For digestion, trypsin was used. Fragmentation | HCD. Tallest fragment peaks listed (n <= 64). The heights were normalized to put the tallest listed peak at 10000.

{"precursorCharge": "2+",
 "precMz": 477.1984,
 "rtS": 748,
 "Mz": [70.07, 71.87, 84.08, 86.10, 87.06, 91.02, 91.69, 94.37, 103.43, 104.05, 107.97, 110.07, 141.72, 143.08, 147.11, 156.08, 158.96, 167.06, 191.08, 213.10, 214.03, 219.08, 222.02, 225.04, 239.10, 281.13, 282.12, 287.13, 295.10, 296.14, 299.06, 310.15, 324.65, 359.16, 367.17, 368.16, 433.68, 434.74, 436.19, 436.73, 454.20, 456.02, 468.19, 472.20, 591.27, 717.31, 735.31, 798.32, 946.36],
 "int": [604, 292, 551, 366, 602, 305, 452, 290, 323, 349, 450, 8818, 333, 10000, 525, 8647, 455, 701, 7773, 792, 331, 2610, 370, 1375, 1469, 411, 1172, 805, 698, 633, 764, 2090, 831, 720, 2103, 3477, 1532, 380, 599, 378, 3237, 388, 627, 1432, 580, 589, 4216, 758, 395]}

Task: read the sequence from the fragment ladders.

The precursor m/z of 477.1984 at charge 2+ translates to a neutral mass of 952.382 Da.

y series, reading in from the C-terminus, initial value water plus a proton (19.018):
y1 156.08: +137.06 = H
y2 213.10: +57.02 = G
y3 310.15: +97.05 = P
y4 367.17: +57.02 = G
y5 454.20: +87.03 = S
y6 591.27: +137.07 = H
y8 735.31: +144.04 = a gap that fits G + S (order open)
Difference between MH+ and the last y ion: 218.08 = a gap that fits A + M(+15.99), or M + S (order open)

b series, N-terminal end first, starting from the mass of a proton (1.007):
b2 219.08: +218.07 = a gap that fits A + M(+15.99), or M + S (order open)
b 798.32: +579.24 = an unread stretch
Subtracting water and the last b ion from MH+: 137.06 = H

Result: <218.07><144.04>HSGPGH, incomplete where a mass is shown.

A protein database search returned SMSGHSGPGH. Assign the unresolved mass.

218.07 = SM (calculated 218.073)
144.04 = SG (calculated 144.053)
Calculated mass 952.382 Da; observed 952.382 Da.

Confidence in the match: high, 99%
Identified fragments: 70.07: immonium P, 104.05: immonium M, 110.07: immonium H, 156.08: y1+, 191.08: a2+, 213.10: y2+, 219.08: b2+, 282.12: internal SGH, 287.13: y6-H2O++, 296.14: y6++, 310.15: y3+, 324.65: y7++, 359.16: y8-H2O++, 367.17: y4+, 368.16: y8++, 433.68: y9++, 436.19: y5-H2O+, 454.20: y5+, 468.19: precursor-H2O++, 591.27: y6+, 717.31: y8-H2O+, 735.31: y8+, 798.32: b9+